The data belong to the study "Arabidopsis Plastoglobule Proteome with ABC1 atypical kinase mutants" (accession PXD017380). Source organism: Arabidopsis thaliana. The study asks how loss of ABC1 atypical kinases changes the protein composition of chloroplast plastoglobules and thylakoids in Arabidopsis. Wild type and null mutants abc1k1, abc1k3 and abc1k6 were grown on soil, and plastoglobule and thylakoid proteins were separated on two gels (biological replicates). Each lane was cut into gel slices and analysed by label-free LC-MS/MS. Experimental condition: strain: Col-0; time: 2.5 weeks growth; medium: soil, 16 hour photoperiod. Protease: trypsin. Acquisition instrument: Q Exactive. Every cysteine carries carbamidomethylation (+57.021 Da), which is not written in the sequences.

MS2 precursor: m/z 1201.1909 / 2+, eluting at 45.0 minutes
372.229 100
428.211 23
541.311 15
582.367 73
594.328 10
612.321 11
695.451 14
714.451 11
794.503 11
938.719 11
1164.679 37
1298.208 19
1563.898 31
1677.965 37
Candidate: TPTQIALNWLVAQGNVIPIPGAK
Reliability: 90%
PTMs: none
Elemental formula: C111H181N29O30
Matched intensity: 70%
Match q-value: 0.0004
Precursor neutral mass: 2400.367 Da
Order taken from the database: T1-Q4, A6-V11, A12-N15, P18-I19, P20-K23
Fragment annotation: 372.229 (y4) | 582.367 (y6) | 695.451 (y7) | 794.503 (y8) | 1164.679 (y12) | 428.211 (b4) | 541.311 (b5) | 594.328 (b6-H2O)